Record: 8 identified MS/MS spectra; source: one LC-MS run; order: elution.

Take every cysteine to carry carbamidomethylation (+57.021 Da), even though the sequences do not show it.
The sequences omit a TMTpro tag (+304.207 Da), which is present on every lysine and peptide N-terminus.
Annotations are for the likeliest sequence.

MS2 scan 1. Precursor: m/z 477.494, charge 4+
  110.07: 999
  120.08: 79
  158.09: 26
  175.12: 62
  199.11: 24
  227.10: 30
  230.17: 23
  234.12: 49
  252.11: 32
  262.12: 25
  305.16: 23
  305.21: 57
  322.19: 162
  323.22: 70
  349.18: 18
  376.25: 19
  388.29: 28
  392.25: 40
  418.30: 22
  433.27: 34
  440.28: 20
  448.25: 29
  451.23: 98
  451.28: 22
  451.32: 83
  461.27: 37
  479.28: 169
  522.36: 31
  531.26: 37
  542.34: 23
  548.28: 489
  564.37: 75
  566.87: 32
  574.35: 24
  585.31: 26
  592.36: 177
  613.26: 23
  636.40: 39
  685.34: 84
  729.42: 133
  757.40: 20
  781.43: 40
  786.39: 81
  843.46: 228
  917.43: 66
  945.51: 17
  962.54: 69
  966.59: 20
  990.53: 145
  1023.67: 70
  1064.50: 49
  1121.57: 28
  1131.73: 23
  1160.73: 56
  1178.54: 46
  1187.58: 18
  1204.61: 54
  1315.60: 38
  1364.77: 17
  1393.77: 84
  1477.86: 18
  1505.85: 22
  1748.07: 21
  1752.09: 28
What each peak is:
175.12	y1 +R
322.19	y2 +F
451.23	y3 +E
548.28	y4 +P
685.34	y5 +H
786.39	y6 +T
917.43	y7 +M
1064.50	y8 +F
1178.54	y9 +N
1315.60	y10 +H
392.25	b1 +S
479.28	b2 +S
592.36	b3 +I
729.42	b4 +H
843.46	b5 +N
990.53	b6 +F
1121.57	b7 +M
158.09	y1-17
305.16	y2-17
531.26	y4-17
461.27	b2-18
574.35	b3-18
1204.61	b8-18
451.28	a2
564.37	a3
962.54	a6
199.11	internal PE-28
227.10	internal PE
234.12	internal NF-28
252.11	internal HN
262.12	internal NF
110.07	imm. H
120.08	imm. F
305.21	tag ion
Possible identities:
  SSIHNFMTHPEFR [99%]
Calculated mass: 1905.9480 Da; Bonds covered: 12 of 12; Taxon: Rattus norvegicus; Neutral mass: 1905.947 Da

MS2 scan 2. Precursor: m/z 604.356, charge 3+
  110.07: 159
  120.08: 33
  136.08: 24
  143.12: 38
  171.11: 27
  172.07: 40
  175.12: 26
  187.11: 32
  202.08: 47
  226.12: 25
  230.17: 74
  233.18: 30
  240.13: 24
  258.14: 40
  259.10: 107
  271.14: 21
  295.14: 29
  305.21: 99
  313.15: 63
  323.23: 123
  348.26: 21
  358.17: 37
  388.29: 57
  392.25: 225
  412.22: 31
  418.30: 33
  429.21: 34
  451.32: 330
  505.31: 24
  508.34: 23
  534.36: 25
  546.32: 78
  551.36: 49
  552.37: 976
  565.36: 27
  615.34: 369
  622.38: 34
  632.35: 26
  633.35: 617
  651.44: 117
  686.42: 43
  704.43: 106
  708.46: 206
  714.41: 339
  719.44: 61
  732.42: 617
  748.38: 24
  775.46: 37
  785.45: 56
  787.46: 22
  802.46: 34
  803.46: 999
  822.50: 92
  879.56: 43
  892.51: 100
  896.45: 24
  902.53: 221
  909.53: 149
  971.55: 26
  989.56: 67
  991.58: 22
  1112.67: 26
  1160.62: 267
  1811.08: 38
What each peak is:
451.32	y1 +K
552.37	y2 +T
651.44	y3 +V
708.46	y4 +G
822.50	y5 +N
909.53	y6 +S
392.25	b1 +S
546.32	b3 +PG
633.35	b4 +S
732.42	b5 +V
803.46	b6 +A
902.53	b7 +V
989.56	b8 +S
1160.62	b10 +NG
534.36	y2-18
892.51	y6-17
991.58	y7-17
615.34	b4-18
714.41	b5-18
785.45	b6-18
971.55	b8-18
704.43	a5
775.46	a6
143.12	internal VA-28
171.11	internal VA
172.07	internal NG
187.11	internal SV
202.08	internal SN
240.13	internal SVA-18
258.14	internal SVA
259.10	internal SNG
271.14	internal NGV
358.17	internal VSNG
412.22	internal PGSVA
305.21	tag ion
Possible identities:
  SPGSVAVSNGVTK [99%]
Calculated mass: 1810.0446 Da; Bonds covered: 11 of 12; Taxon: Rattus norvegicus; Neutral mass: 1810.046 Da

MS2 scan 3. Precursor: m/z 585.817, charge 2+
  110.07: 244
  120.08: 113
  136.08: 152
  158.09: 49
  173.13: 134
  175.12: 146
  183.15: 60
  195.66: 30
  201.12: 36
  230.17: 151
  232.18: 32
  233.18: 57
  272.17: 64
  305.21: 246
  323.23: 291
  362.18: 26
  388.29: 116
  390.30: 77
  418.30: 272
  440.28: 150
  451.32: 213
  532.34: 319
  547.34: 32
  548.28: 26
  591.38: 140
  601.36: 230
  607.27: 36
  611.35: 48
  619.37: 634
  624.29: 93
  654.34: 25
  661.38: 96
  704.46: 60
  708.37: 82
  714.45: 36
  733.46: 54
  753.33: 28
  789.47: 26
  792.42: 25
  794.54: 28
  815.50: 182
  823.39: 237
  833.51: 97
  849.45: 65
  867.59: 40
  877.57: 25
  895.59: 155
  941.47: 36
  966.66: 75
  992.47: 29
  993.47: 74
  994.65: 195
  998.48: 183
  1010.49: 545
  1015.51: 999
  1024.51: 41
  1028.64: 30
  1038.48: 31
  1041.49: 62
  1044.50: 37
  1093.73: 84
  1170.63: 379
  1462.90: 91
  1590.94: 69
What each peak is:
175.12	y1 +R
624.29	y5
753.33	y6 +E
418.30	b1 +L
547.34	b2 +E
661.38	b3 +N
792.42	b4 +M
849.45	b5 +G
158.09	y1-17
362.18	y3-17
607.27	y5-17
390.30	a1
1170.63	p
120.08	imm. F
305.21	tag ion
Possible identities:
  LENMGFR [90%]
Calculated mass: 1169.6188 Da; Bonds covered: 6 of 6; Taxon: Rattus norvegicus; Neutral mass: 1169.619 Da

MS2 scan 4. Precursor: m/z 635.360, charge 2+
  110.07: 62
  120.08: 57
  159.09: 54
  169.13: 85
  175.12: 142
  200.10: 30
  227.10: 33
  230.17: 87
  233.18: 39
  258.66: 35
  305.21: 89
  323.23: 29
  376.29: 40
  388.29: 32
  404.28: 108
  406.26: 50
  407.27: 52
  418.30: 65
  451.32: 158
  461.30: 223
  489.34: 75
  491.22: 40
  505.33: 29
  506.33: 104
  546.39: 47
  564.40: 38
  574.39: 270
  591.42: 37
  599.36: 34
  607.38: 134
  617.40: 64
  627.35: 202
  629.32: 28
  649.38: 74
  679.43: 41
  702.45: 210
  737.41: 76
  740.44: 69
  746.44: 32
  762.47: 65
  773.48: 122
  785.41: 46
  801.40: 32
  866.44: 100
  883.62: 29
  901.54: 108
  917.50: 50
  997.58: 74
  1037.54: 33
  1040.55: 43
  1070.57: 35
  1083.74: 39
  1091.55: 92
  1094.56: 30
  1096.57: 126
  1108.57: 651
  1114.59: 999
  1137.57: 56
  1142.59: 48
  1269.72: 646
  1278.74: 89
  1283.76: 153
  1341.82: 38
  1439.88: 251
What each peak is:
175.12	y1 +R
866.44	y8
404.28	b1 +V
461.30	b2 +G
649.38	b4 +ST
762.47	b5 +I
491.22	y4-17
376.29	a1
120.08	imm. F
305.21	tag ion
Possible identities:
  VGSTIFGER [90%]
Calculated mass: 1268.7049 Da; Bonds covered: 5 of 8; Taxon: Rattus norvegicus; Neutral mass: 1268.705 Da
Likely also present: LAQENGWGVM[Oxidation]VSHR (3+, m/z 635.33): b2 489.34, b3 617.40, b4 746.44, y7 801.40, b6 917.50

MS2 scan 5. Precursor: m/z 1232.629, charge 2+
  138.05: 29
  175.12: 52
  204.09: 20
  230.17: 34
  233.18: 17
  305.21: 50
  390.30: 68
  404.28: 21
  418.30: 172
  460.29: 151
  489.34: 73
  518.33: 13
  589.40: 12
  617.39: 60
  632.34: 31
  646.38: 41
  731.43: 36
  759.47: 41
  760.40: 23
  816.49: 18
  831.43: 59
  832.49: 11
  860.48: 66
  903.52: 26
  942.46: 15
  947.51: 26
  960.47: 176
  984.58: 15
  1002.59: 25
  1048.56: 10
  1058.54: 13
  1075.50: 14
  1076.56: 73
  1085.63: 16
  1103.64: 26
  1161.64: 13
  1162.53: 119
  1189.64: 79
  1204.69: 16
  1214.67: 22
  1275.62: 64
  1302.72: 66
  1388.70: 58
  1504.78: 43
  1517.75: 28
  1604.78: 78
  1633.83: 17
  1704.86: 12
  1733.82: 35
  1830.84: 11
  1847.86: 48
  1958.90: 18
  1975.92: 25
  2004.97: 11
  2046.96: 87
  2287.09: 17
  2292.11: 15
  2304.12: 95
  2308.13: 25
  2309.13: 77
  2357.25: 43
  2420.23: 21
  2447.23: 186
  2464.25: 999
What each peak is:
175.12	y1 +R
460.29	y4 +TAL
632.34	y6 +GD
760.40	y7 +Q
831.43	y8 +A
960.47	y9 +E
1075.50	y10 +D
1162.53	y11 +S
1275.62	y12 +I
1388.70	y13 +L
1517.75	y14 +E
1604.78	y15 +S
1733.82	y16 +E
1847.86	y17 +N
1975.92	y18 +Q
2046.96	y19 +A
418.30	b1 +I
489.34	b2 +A
617.39	b3 +Q
731.43	b4 +N
860.48	b5 +E
947.51	b6 +S
1076.56	b7 +E
1189.64	b8 +L
1302.72	b9 +I
1504.78	b11 +SD
1633.83	b12 +E
1704.86	b13 +A
2004.97	b16 +QGD
942.46	y9-18
1830.84	y17-17
1958.90	y18-17
1058.54	b7-18
390.30	a1
589.40	a3
832.49	a5
1048.56	a7
1161.64	a8
2464.25	p
305.21	tag ion
Possible identities:
  IAQNESELISDEAQGDTALR [99%]
Calculated mass: 2463.2414 Da; Bonds covered: 16 of 19; Neutral mass: 2463.243 Da

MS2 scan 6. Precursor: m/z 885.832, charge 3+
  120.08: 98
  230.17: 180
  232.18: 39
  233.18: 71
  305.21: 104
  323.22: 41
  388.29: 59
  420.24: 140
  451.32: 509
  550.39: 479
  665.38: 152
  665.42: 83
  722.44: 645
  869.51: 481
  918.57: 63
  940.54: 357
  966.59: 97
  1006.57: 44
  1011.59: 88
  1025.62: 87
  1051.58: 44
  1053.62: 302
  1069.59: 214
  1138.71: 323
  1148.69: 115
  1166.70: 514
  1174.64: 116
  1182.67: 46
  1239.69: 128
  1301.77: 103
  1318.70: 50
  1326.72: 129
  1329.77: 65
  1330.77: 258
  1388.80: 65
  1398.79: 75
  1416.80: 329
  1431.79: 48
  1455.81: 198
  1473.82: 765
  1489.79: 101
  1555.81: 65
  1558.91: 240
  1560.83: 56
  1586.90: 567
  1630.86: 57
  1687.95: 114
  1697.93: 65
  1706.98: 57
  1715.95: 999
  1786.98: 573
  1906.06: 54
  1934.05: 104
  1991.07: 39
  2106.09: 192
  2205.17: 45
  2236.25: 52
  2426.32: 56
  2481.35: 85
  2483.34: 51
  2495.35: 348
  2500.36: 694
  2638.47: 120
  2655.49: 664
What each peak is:
451.32	y1 +K
550.39	y2 +V
665.42	y3 +D
722.44	y4 +G
869.51	y5 +F
940.54	y6 +A
1069.59	y7 +E
1182.67	y8 +L
1239.69	y9 +G
1326.72	y10 +S
1489.79	y11 +Y
2236.25	y15
420.24	b1 +D
966.59	b3 +KN
1053.62	b4 +S
1166.70	b5 +I
1329.77	b6 +Y
1416.80	b7 +S
1473.82	b8 +G
1586.90	b9 +L
1715.95	b10 +E
1786.98	b11 +A
1934.05	b12 +F
1991.07	b13 +G
2106.09	b14 +D
2205.17	b15 +V
1051.58	y7-18
1148.69	b5-18
1398.79	b7-18
1455.81	b8-18
1697.93	b10-18
1025.62	a4
1138.71	a5
1301.77	a6
1388.80	a7
1558.91	a9
1687.95	a10
1906.06	a12
2655.49	p
120.08	imm. F
305.21	tag ion
Possible identities:
  DKNSIYSGLEAFGDVK [99%]
Calculated mass: 2654.4737 Da; Bonds covered: 14 of 15; Taxon: Rattus norvegicus; Neutral mass: 2654.474 Da

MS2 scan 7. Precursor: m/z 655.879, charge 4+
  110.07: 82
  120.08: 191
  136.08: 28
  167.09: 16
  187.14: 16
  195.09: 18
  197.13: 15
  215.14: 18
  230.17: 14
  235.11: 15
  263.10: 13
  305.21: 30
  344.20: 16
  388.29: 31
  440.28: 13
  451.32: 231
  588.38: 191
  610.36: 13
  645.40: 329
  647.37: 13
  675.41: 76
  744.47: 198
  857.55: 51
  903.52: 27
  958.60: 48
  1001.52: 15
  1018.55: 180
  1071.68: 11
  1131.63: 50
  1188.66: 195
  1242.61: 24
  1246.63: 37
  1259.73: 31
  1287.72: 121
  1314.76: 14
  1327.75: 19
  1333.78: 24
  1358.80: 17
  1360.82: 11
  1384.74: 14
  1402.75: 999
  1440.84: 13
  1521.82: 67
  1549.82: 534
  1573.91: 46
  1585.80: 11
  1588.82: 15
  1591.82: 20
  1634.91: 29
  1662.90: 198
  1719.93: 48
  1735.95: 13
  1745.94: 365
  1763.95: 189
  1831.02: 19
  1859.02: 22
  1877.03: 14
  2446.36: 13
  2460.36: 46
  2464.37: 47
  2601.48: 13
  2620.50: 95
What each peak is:
451.32	y1 +K
588.38	y2 +H
645.40	y3 +G
744.47	y4 +V
857.55	y5 +I
958.60	y6 +T
1071.68	y7 +L
1333.78	y9 +DF
675.41	b3 +RVD
903.52	b5 +VE
1018.55	b6 +D
1131.63	b7 +L
1188.66	b8 +G
1287.72	b9 +V
1402.75	b10 +D
1549.82	b11 +F
1662.90	b12 +L
1763.95	b13 +T
1877.03	b14 +I
1001.52	b6-17
1384.74	b10-18
1745.94	b13-18
1859.02	b14-18
1259.73	a9
1521.82	a11
1634.91	a12
1735.95	a13
2620.50	p
167.09	internal GH-28
187.14	internal LT-28
195.09	internal GH
197.13	internal LT-18
215.14	internal LT
235.11	internal DF-28
263.10	internal DF
110.07	imm. H
120.08	imm. F
305.21	tag ion
Possible identities:
  RVDVEDLGVDFLTIVGHK [99%]
Calculated mass: 2619.4881 Da; Bonds covered: 14 of 17; Taxon: Rattus norvegicus; Neutral mass: 2619.487 Da

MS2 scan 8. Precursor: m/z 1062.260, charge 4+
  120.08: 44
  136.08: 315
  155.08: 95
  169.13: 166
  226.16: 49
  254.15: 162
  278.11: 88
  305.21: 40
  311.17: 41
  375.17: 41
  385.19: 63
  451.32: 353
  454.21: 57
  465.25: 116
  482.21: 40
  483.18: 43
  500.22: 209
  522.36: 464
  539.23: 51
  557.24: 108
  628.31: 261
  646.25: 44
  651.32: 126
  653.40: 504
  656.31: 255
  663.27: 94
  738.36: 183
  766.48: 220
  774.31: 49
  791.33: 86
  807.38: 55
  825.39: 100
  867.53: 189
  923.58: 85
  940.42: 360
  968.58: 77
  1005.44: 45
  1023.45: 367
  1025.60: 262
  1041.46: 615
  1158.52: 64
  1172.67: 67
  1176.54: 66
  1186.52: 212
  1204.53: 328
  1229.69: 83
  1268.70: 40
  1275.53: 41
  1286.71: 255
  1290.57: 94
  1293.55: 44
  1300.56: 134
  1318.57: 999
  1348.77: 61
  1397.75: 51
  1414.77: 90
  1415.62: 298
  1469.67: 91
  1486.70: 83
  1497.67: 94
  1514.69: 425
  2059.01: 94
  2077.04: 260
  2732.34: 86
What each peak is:
451.32	y1 +K
522.36	y2 +A
653.40	y3 +M
766.48	y4 +L
867.53	y5 +T
968.58	y6 +T
1025.60	y7 +G
1172.67	y8 +F
1229.69	y9 +G
1286.71	y10 +G
1414.77	y11 +Q
2077.04	y17
2732.34	y24
465.25	b1 +C
651.32	b2 +W
738.36	b3 +S
825.39	b4 +S
940.42	b5 +D
1041.46	b6 +T
1204.53	b7 +Y
1318.57	b8 +N
1415.62	b9 +P
1514.69	b10 +V
1268.70	y10-18
1397.75	y11-17
2059.01	y17-18
807.38	b4-18
1023.45	b6-18
1186.52	b7-18
1300.56	b8-18
1497.67	b10-17
1176.54	a7
1290.57	a8
1486.70	a10
155.08	internal PG
254.15	internal VPG
278.11	internal YN
311.17	internal NPV
375.17	internal YNP
385.19	internal PGVM
500.22	internal PGVMD
557.24	internal PGVMDG
663.27	internal PSSNNY
120.08	imm. F
136.08	imm. Y
305.21	tag ion
Possible identities:
  CWSSDTYNPVPGVMDGVPSSNNYQGGFGTTLMAK [99%]
Calculated mass: 4245.0102 Da; Bonds covered: 22 of 33; Taxon: Rattus norvegicus; Neutral mass: 4245.011 Da

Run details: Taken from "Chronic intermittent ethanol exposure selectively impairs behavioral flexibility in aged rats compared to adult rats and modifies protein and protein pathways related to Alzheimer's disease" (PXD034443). Organism: Rattus norvegicus. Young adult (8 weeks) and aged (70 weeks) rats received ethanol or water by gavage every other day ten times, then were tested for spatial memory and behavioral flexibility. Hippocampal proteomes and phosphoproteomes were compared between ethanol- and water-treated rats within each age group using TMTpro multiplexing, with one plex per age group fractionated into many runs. Sample conditions: material: hippocampus; time: young adult (8 weeks old at start); tmt mix: ethanol gavage and water gavage rats; fraction: 7. Enzymatic digestion was performed using trypsin. Data acquired on Q Exactive HF.